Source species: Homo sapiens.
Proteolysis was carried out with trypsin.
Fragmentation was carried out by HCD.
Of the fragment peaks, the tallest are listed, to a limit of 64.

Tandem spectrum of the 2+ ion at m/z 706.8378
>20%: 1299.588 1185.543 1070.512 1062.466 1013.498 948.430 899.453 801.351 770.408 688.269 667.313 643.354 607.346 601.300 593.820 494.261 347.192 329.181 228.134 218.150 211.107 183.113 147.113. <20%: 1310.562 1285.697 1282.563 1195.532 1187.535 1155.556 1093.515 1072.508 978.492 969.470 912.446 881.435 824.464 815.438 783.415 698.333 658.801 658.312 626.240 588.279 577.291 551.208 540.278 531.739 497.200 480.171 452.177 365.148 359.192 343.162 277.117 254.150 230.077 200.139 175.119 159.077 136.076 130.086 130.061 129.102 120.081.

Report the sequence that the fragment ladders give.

With a charge of 2+, the precursor at m/z 706.8378 amounts to 1411.661 Da as a neutral molecule.

The y-ion series, read from the C-terminus, with a start of 19.018 (water plus a proton):
y1 147.113: +128.095 = K
y2 218.150: +71.037 = A
y3 347.192: +129.042 = perhaps E
y4 494.261: +147.069 = F
y5 607.346: +113.085 = L/I
y6 770.408: +163.062 = Y
y7 899.453: +129.045 = E
y8 1013.498: +114.045 = N
y9 1070.512: +57.014 = G
y10 1185.543: +115.031 = D
y11 1299.588: +114.045 = N
MH+ minus the last y ion: 113.08 = L/I

Beginning at a proton (1.007), read the b ions from the N-terminus:
b2 228.134: +227.127 = possibly A + R, or L/I + N, or Q + V
b3 343.162: +115.028 = D
b(n) 1195.532: +852.370 = an open gap
End of the b ladder to MH+ - H2O: 199.13 = possibly A + K

What the steps support is LNDGNEYLF[129.042 Da]AK; they leave the rest open. L stands for leucine or isoleucine, which have the same mass.

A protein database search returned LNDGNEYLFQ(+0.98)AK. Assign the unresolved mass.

Gap 129.042 -> Q(+0.98) (129.043)
Peptide mass: 1411.662 Da (calculated).

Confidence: 99%
Explained peaks: 147.113: y1; 218.150: y2; 347.192: y3; 494.261: y4; 607.346: y5; 770.408: y6; 899.453: y7; 1013.498: y8; 1070.512: y9; 1185.543: y10; 1299.588: y11; 228.134: b2; 343.162: b3; 1195.532: b10; 129.102: y1-18; 130.086: y1-17; 329.181: y3-18; 881.435: y7-18; 1282.563: y11-17; 211.107: b2-17; 497.200: b5-17; 626.240: b6-17; 200.139: a2; 230.077: int ND; 277.117: int FQ(+0.98); 120.081: imm. F; 136.076: imm. Y